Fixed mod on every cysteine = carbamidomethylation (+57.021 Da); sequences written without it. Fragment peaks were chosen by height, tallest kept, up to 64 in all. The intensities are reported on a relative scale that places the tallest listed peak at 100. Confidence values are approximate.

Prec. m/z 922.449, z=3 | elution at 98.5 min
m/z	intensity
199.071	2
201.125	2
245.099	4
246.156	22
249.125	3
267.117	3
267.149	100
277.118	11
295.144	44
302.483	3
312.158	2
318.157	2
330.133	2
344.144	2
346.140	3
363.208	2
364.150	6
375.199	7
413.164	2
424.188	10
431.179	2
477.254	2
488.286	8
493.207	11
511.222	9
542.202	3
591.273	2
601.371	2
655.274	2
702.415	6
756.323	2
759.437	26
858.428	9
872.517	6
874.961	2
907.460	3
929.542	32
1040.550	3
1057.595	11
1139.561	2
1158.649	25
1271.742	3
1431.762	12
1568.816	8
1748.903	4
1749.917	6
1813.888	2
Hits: {"FFESIDDVPM[+15.9949]HCITQGLGTILEAR": "confident"}
Mods: oxidation on M10; Chemical formula: C121H189N31O39S2; Monoisotopic mass: 2764.3200 Da; Explained intensity: 91%; Bonds covered: 17 of 23
What each peak is:
- internal SI, 201.125
- y2+, 246.156
- internal FE-CO, 249.125
- a2+, 267.149
- internal FE, 277.118
- b2+, 295.144
- internal DVP, 312.158
- internal DDV, 330.133
- internal IDD, 344.144
- internal FES-H2O, 346.140
- internal FES, 364.150
- y3+, 375.199
- b3+, 424.188
- internal SIDD, 431.179
- y4+, 488.286
- b4-H2O+, 493.207
- b4+, 511.222
- y5+, 601.371
- internal PM[+15.9949]HCI, 655.274
- y6+, 702.415
- y7+, 759.437
- y15++, 858.428
- y8+, 872.517
- y9+, 929.542
- y10+, 1057.595
- y11+, 1158.649
- y12+, 1271.742
- y13+, 1431.762
- y14+, 1568.816
- y16-CH4SO+, 1748.903
- y16-CH4SO+ isotope, 1749.917

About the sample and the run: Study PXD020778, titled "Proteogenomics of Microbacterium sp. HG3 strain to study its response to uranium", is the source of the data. The sample comes from Microbacterium sp. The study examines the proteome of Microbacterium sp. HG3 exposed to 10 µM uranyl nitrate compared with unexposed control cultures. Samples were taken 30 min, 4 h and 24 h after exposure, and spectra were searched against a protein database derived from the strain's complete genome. The enzyme used for digestion was trypsin. Mass spectrometer used: Q Exactive HF.